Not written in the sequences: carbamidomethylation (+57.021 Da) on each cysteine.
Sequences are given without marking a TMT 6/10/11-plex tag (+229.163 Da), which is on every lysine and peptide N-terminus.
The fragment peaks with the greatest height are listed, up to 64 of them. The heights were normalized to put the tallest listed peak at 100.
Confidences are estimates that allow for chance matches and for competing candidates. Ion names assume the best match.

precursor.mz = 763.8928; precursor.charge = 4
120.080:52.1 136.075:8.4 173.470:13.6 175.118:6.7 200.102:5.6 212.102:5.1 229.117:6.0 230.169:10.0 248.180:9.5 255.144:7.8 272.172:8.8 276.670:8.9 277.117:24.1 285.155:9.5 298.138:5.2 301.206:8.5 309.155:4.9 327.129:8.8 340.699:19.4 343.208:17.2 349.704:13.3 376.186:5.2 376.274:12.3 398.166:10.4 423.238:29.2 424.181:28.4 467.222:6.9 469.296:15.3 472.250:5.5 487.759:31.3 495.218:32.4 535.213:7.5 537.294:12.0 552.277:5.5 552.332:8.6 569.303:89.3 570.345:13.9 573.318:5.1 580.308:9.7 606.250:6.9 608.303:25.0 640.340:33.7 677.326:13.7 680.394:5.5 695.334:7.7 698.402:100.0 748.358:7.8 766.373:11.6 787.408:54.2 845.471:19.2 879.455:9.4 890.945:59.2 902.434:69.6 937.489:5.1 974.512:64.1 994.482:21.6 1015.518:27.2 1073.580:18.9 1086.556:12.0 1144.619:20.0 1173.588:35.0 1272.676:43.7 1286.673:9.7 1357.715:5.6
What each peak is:
| m/z | ion |
|---|---|
| 175.118 | y1 |
| 272.172 | y2 |
| 343.208 | y3 |
| 472.250 | y4 |
| 569.303 | y5 |
| 285.155 | y5(2+) |
| 640.340 | y6 |
| 787.408 | y7 |
| 902.434 | y8 |
| 1015.518 | y9 |
| 1086.556 | y10 |
| 1173.588 | y11 |
| 1286.673 | y12 |
| 1357.715 | y13 |
| 890.945 | y17(2+) |
| 301.206 | b1 |
| 469.296 | b3 |
| 570.345 | b4 |
| 698.402 | b5 |
| 845.471 | b6 |
| 974.512 | b7 |
| 1073.580 | b8 |
| 1144.619 | b9 |
| 1272.676 | b10 |
| 255.144 | y2-NH3 |
| 552.277 | y5-NH3 |
| 552.332 | b4-H2O |
| 680.394 | b5-H2O |
| 200.102 | internal AQ |
| 212.102 | internal PN |
| 229.117 | internal EV |
| 277.117 | internal FE |
| 298.138 | internal APE |
| 309.155 | internal PPN |
| 327.129 | internal PND |
| 376.186 | internal FEV |
| 398.166 | internal PNDA |
| 424.181 | internal PPND |
| 495.218 | internal PPNDA |
| 608.303 | internal PPNDAI |
| 120.080 | imm. F |
| 230.169 | cleaved tag |
Leading candidate: APATQFEVAQPPNDAISAIDFAPEAPR (secure, 99%)
PTMs: only the fixed ones; Monoisotopic mass: 3051.5505 Da; Precursor mass error: -2.7 ppm; Intensity explained: 79%; Cleavages seen: 22 of 26; Residues whose order the peaks leave open: P2-A3, P11-D14

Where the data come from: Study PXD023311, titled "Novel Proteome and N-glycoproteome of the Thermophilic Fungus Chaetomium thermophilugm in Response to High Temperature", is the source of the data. The biological source of the sample is Thermochaetoides thermophila. Conditions of this sample: strain: CGMCC 3.17990; material: mycelium; medium: CCM medium; time: 3 days growth; temperature: 30, 50 and 55 °C mixed in one TMT set; fraction: 14. Proteins were subjected to digestion with trypsin. Instrument: Q Exactive Plus, HCD.